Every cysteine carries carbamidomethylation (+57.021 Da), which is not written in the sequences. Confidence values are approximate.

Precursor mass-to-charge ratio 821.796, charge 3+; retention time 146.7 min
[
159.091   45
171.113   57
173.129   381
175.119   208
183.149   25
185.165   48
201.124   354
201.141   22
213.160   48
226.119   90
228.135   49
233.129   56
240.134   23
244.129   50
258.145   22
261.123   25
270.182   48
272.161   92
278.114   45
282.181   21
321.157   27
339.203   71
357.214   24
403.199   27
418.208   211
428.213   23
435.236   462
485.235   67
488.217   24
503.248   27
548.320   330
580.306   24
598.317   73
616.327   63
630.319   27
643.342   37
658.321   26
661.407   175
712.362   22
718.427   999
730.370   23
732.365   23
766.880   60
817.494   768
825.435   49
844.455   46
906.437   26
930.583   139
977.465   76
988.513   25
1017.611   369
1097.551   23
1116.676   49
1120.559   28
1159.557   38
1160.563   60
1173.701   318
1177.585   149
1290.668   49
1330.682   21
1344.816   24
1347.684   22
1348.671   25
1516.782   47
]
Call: TVASSGIGGLYNGIGVSIVGIIPYR (very high)
Modifications: none | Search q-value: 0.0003 | Protein: ADP/ATP translocase (ANT1, B8BR30) | Location: 159-183 | Precursor neutral mass: 2462.366 Da | Order taken from the database: T1-V2, S4-G6, L10-N12, P23-Y24
Interpreted peaks: 171.11 = internal-VA, 173.13 = a2, 175.12 = y1, 185.17 = internal-IV-CO, 201.12 = b2, 213.16 = internal-IV, 226.12 = internal-GVS-H2O, 228.14 = internal-GIG, 233.13 = internal-PY-CO, 240.13 = internal-VAS-H2O, 244.13 = internal-GVS, 258.15 = internal-VAS, 261.12 = internal-PY, 270.18 = internal-IGV, 272.16 = b3, 278.11 = internal-YN, 321.16 = y2-NH3, 357.21 = internal-IGVS, 418.21 = y3-NH3, 428.21 = b5-H2O, 435.24 = y3, 485.24 = b6-H2O, 503.25 = b6, 548.32 = y4, 598.32 = b7-H2O, 616.33 = b7, 661.41 = y5, 712.36 = b9-H2O, 718.43 = y6, 730.37 = b9, 817.49 = y7, 930.58 = y8, 988.51 = b11-H2O, 1017.61 = y9, 1116.68 = y10, 1120.56 = b12, 1160.56 = b13-NH3, 1173.70 = y11, 1177.59 = b13, 1290.67 = b14, 1347.68 = b15, 1516.78 = b17-NH3

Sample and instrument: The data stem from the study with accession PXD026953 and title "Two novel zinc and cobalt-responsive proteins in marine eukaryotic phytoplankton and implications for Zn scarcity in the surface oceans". Conditions of this sample: organism: Thalassiosira pseudonana; strain: CCMP1335; material: whole cells; treatment: cobalt added (no zinc); time: log phase; medium: EDTA-buffered trace metal seawater medium. Proteins were digested with trypsin. Instrument: Q Exactive.